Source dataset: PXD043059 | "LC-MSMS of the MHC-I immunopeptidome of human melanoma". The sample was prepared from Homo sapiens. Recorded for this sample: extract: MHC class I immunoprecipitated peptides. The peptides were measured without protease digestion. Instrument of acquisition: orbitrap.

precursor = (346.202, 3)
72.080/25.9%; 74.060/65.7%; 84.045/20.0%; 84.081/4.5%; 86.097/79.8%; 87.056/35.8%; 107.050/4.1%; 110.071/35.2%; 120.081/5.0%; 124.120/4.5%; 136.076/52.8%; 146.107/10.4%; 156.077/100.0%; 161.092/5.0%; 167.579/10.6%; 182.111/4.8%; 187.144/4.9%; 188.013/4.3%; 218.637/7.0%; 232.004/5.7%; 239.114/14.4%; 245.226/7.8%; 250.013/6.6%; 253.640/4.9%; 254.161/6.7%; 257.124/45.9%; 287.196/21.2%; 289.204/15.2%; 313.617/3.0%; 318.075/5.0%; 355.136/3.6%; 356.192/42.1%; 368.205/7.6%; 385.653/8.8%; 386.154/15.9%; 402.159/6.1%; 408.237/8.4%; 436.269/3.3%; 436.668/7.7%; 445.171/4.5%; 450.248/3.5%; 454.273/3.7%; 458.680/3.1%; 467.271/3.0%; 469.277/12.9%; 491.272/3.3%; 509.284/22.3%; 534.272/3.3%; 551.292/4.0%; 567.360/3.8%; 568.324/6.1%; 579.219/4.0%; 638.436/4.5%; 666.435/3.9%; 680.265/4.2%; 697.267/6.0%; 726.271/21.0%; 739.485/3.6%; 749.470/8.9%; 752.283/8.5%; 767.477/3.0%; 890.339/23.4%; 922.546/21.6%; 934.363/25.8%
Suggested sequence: NPRVTIVTH (prob. 99%)
Modifications: none; Elemental formula: C45H77N15O13; Intensity explained: 56%; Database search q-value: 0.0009; Protein: N-acetylglucosamine-1-phosphotransferase subunits alpha/beta (GNPTAB, Q3T906); Protein positions: 362-370; Protein's organism: Homo sapiens; Order not shown by the fragments: P2-R3
Matched peaks:
72.080/25.9% imm. V; 74.060/65.7% imm. T; 84.045/20.0% ?; 84.081/4.5% ?; 86.097/79.8% imm. L/I; 87.056/35.8% a1; 107.050/4.1% ?; 110.071/35.2% imm. H; 120.081/5.0% ?; 124.120/4.5% ?; 136.076/52.8% ?; 146.107/10.4% ?; 156.077/100.0% y1; 161.092/5.0% ?; 167.579/10.6% ?; 182.111/4.8% ?; 187.144/4.9% ?; 188.013/4.3% ?; 218.637/7.0% ?; 232.004/5.7% ?; 239.114/14.4% y2-H2O; 245.226/7.8% ?; 250.013/6.6% ?; 253.640/4.9% ?; 254.161/6.7% internal PR; 257.124/45.9% y2; 287.196/21.2% ?; 289.204/15.2% ?; 313.617/3.0% ?; 318.075/5.0% ?; 355.136/3.6% ?; 356.192/42.1% y3; 368.205/7.6% b3; 385.653/8.8% ?; 386.154/15.9% ?; 402.159/6.1% ?; 408.237/8.4% ?; 436.269/3.3% ?; 436.668/7.7% ?; 445.171/4.5% ?; 450.248/3.5% b4-NH3; 454.273/3.7% internal PRVT; 458.680/3.1% ?; 467.271/3.0% b4; 469.277/12.9% y4; 491.272/3.3% ?; 509.284/22.3% ?; 534.272/3.3% ?; 551.292/4.0% b5-NH3; 567.360/3.8% internal PRVTI; 568.324/6.1% b5; 579.219/4.0% ?; 638.436/4.5% ?; 666.435/3.9% ?; 680.265/4.2% ?; 697.267/6.0% ?; 726.271/21.0% ?; 739.485/3.6% ?; 749.470/8.9% ?; 752.283/8.5% ?; 767.477/3.0% ?; 890.339/23.4% ?; 922.546/21.6% y8; 934.363/25.8% ?